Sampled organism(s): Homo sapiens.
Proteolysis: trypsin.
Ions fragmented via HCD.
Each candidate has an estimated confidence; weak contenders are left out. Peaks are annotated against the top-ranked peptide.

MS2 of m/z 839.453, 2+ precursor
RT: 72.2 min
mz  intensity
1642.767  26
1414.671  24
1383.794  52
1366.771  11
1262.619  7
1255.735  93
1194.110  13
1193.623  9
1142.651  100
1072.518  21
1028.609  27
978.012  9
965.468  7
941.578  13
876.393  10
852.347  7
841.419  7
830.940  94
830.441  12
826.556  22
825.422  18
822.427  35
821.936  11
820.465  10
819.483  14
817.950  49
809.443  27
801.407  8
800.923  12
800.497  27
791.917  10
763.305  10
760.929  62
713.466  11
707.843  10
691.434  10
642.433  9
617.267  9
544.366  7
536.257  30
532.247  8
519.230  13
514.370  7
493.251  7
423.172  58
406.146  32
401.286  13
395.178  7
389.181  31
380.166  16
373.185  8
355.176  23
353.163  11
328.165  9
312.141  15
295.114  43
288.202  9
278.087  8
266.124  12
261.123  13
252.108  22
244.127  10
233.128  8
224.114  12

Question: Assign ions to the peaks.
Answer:
internal HQ	266.124
b2-NH3	278.087
y2	288.202
b2	295.114
a3	395.178
y3	401.286
b3-NH3	406.146
b3	423.172
internal HQIN	493.251
y4	514.370
b4-NH3	519.230
b4	536.257
y5	642.433
y6	713.466
y13^2+	760.929
y7	826.556
p-H2O^2+	830.441
p-NH3^2+	830.940
y8	941.578
y9	1028.609
y10	1142.651
y11	1255.735
y12-NH3	1366.771
y12	1383.794

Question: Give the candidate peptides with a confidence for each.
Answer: [+43.0058]-NHQINSDLAQLLLR (prob. 99%)